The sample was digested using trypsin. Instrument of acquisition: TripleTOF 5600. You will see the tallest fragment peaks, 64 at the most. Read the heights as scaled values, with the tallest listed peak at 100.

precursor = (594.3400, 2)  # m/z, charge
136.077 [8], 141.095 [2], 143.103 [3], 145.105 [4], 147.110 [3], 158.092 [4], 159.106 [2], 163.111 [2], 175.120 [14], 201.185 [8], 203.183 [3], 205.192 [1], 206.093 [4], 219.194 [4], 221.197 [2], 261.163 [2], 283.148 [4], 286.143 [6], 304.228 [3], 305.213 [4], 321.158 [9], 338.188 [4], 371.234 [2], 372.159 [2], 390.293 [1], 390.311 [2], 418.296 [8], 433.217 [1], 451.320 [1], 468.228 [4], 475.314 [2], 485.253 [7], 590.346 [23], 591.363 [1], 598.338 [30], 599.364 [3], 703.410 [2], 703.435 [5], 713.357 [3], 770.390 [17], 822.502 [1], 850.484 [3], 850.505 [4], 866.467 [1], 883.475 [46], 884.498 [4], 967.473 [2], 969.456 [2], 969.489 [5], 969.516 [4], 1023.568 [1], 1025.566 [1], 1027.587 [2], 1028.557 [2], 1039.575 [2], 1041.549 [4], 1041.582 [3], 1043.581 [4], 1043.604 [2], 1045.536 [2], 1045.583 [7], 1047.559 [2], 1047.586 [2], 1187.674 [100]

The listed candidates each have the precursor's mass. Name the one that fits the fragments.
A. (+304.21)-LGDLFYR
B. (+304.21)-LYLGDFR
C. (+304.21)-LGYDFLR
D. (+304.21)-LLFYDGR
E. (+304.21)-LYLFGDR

A. Matched b and y ions per candidate: 11 for A, 3 for B, 5 for C, 3 for D and 3 for E.

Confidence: 0.95
Fragment matches: 136.077 [imm(Y)]; 158.092 [y1-17]; 175.120 [y1]; 286.143 [int(GDL)]; 305.213 [cleaved tag]; 321.158 [y2-17]; 338.188 [y2]; 390.311 [a1]; 418.296 [b1]; 468.228 [y3-17]; 475.314 [b2]; 485.253 [y3]; 590.346 [b3]; 598.338 [y4]; 703.435 [b4]; 713.357 [y5]; 770.390 [y6]; 822.502 [a5]; 850.505 [b5]; 1187.674 [p]